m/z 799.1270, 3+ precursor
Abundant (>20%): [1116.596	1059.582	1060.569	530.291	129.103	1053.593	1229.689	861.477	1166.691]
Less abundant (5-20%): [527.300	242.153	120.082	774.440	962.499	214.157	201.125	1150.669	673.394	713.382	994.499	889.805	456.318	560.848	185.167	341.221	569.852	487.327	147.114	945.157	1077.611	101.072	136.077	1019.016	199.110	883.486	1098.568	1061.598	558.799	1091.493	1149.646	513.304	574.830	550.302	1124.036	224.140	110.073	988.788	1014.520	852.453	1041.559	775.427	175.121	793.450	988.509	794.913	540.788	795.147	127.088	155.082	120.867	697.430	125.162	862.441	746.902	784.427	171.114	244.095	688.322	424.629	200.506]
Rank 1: QLVEGDKVLAIIGPTSTGEGLAVK, 99%
Elemental formula: C106H183N27O35 | Calculated mass: 2394.3370 Da | Precursor mass error: +9.3 ppm | Backbone bonds with an ion: 12 of 23 | Precursor neutral mass: 2394.359 Da | Stretches of unproven order: Q1-L2, E4-A10, G18-E19, G20-V23
Annotated peaks: 147.114 = y(1) | 487.327 = y(5) | 673.394 = y(7) | 774.440 = y(8) | 861.477 = y(9) | 962.499 = y(10) | 1059.582 = y(11) | 530.291 = y(11) 2+ | 1116.596 = y(12) | 558.799 = y(12) 2+ | 1229.689 = y(13) | 1077.611 = y(22) 2+ | 242.153 = b(2) | 341.221 = b(3) | 1053.593 = b(10) | 527.300 = b(10) 2+ | 1166.691 = b(11) | 129.103 = y(1)-H2O | 1041.559 = y(11)-H2O | 1098.568 = y(12)-H2O | 224.140 = b(2)-H2O | 852.453 = b(8)-NH3 | 1149.646 = b(11)-NH3 | 574.830 = b(11)-H2O 2+ | 101.072 = a(1) | 214.157 = a(2) | 793.450 = parent-NH3 3+ | 127.088 = internal-GP-CO | 155.082 = internal-GP | 171.114 = internal-IG | 199.110 = internal-PT | 244.095 = internal-GEG

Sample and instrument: Conditions of this sample: material: cells; genotype: wild type; treatment: electron donor: ethanol; dose: 20 mM; medium: sulfate basal medium with cobalt and vitamin B12; time: mid-exponential phase. For digestion, trypsin was used. Spectra were recorded on Orbitrap Exploris 480 using HCD fragmentation.